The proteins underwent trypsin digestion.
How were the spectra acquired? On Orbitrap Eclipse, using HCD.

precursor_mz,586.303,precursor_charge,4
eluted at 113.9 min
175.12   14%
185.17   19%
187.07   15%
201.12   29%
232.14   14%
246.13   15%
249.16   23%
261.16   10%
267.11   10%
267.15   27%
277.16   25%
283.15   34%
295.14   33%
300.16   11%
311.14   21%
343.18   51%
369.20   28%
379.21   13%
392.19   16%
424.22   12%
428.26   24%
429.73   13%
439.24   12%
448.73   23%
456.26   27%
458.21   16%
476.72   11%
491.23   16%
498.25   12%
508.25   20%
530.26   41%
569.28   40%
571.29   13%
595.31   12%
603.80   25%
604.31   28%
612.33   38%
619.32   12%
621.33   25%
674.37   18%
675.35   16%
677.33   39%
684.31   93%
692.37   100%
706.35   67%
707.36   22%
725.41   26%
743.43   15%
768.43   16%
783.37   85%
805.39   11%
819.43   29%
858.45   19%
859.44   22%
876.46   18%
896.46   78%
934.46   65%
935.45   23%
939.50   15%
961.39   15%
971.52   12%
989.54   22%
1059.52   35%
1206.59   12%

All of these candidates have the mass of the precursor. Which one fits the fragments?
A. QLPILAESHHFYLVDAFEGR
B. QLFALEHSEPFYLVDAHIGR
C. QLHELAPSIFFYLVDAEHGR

Which one? C, QLHELAPSIFFYLVDAEHGR. The counts of b and y ions that match are 6 for A, 2 for B and 22 for C.

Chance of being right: 0.99
Peaks accounted for: 692.37: b6, 684.31: y6, 783.37: y7, 896.46: y8, 530.26: y9(2+), 569.28: y5, 677.33: y11(2+), 612.33: y16(3+), 1059.52: y9, 283.15: int. FY-CO, 295.14: int. FF, 201.12: int. SI, 369.20: y3, 604.31: b5-NH3, 267.15: int. FF-CO, 603.80: y10(2+), 277.16: int. YL, 621.33: b5, 448.73: y8(2+), 249.16: int. YL-CO, 989.54: b9, 859.44: b8-NH3, 311.14: int. FY, 508.25: b4, 858.45: b8-H2O, 876.46: b8, 674.37: b6-H2O, 491.23: b4-NH3, 458.21: int. FFY, 675.35: b6-NH3, 392.19: y7(2+), 187.07: int. DA, 232.14: y2, 175.12: y1, 429.73: b8-H2O(2+), 571.29: int. IFFY, 379.21: b3, 424.22: int. FYL, 498.25: y4, 1206.59: y10, 971.52: b9-H2O, 261.16: int. IF